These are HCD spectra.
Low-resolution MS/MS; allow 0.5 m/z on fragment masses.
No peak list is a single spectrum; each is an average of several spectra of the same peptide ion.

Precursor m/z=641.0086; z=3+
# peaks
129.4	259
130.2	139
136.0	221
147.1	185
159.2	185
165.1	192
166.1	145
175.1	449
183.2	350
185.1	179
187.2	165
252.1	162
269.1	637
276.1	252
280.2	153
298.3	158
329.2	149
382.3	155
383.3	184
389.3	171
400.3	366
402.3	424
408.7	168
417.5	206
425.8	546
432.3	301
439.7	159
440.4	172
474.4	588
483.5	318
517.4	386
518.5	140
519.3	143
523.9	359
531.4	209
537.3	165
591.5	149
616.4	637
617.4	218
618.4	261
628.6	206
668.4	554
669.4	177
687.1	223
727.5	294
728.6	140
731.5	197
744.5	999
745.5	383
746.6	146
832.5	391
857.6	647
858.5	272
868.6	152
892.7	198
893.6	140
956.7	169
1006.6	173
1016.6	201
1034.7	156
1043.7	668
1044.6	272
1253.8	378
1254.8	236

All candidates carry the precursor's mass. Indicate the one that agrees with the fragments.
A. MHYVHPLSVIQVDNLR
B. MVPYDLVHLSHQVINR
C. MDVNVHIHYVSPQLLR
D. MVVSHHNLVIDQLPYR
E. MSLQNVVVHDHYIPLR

A = MHYVHPLSVIQVDNLR. Number of matched b and y ions: 16 for A, 4 for B, 2 for C, 3 for D and 2 for E.

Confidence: 0.99
Annotation: 175.1 y1 | 402.3 y3 | 517.4 y4 | 616.4 y5 | 744.5 y6 | 857.6 y7 | 956.7 y8 | 1043.7 y9 | 1253.8 y11 | 269.1 b2 | 432.3 b3 | 531.4 b4 | 668.4 b5 | 383.3 b6 2+ | 483.5 b8 2+ | 727.5 y6-NH3 | 618.4 y11-H2O 2+ | 687.1 y12-H2O 2+ | 474.4 b8-H2O 2+ | 523.9 b9-H2O 2+ | 136.0 immonium Y | 518.5 y4 isotope | 617.4 y5 isotope | 669.4 b5 isotope | 728.6 y6-NH3 isotope | 858.5 y7 isotope | 1044.6 y9 isotope | 1254.8 y11 isotope